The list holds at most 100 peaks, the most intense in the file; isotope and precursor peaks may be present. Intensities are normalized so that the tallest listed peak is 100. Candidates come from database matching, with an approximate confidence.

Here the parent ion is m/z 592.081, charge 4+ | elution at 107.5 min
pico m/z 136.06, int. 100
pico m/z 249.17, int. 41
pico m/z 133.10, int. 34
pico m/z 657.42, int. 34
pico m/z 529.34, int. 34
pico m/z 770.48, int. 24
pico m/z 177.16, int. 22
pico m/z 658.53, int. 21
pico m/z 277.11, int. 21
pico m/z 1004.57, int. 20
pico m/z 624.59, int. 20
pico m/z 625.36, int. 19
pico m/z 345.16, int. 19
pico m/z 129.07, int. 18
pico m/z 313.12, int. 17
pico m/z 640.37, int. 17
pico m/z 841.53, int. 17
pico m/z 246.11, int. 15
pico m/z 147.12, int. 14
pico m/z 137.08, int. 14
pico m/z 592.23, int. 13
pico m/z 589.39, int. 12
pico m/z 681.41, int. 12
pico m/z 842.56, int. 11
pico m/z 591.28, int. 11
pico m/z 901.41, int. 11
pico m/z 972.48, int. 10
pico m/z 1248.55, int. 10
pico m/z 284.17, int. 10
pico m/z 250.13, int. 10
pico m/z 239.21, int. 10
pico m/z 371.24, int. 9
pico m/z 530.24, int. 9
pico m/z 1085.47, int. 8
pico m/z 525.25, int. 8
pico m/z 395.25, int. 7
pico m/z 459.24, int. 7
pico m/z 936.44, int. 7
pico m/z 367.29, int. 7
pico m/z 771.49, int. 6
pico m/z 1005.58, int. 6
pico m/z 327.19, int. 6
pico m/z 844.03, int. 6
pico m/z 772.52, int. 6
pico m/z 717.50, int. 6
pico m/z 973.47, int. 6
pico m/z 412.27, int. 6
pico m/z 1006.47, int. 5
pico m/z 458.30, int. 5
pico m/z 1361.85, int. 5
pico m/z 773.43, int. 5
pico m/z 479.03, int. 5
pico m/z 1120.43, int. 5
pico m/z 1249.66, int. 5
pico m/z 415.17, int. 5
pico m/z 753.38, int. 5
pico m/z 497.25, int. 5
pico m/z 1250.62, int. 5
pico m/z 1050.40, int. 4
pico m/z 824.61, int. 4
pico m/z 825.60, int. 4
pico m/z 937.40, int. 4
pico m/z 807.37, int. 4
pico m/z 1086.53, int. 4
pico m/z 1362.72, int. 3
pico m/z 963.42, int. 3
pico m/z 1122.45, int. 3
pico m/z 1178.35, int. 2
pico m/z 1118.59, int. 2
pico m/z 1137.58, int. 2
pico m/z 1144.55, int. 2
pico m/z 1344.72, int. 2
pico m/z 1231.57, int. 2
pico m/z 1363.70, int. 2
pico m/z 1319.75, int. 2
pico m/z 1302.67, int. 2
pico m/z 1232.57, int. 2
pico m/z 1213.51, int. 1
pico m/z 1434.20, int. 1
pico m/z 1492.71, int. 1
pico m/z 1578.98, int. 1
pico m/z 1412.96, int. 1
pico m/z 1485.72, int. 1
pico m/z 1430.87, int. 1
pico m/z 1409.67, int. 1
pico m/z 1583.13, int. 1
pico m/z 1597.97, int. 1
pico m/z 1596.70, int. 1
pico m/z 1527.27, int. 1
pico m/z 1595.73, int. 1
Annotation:
  129.07 y_1-H2O
  136.06 imm. Y
  147.12 y_1
  246.11 y_2
  249.17 a_2
  277.11 b_2
  327.19 y_3-H2O
  345.16 y_3
  458.30 y_4
  479.03 b_4
  525.25 b_9++
  529.34 y_5
  530.24 y_5 isotope
  589.39 b_10++
  624.59 b_11++
  640.37 y_6-NH3
  657.42 y_6
  681.41 b_12++
  770.48 y_7
  771.49 y_7 isotope
  807.37 b_7
  841.53 y_8
  842.56 y_8 isotope
  844.03 y_15++
  936.44 b_8
  937.40 b_8 isotope
  1004.57 y_9
  1005.58 y_9 isotope
  1248.55 b_11
  1249.66 b_11 isotope
  1595.73 b_14
  1596.70 b_14 isotope
Peptide matches: {"YLSDEAKELQALYALQALVVK": "99%"}
Mods: none; Calculated monoisotopic mass: 2364.2941 Da; Matched intensity: 59%; Bonds covered: 17 of 20; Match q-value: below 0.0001; Neutral mass: 2364.295 Da; Residues the ladder does not order: Y1-L2, S3-D4, E5-A6

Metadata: Derived from Xenopus laevis. Conditions of this sample: material: egg extract; extract: biotinylated H3.3 N-terminal tail peptide pull-down, streptavidin beads. The digesting enzyme was trypsin. MS2 spectra: HCD, acquired on Orbitrap Fusion. Fragment tolerance: 0.5 m/z.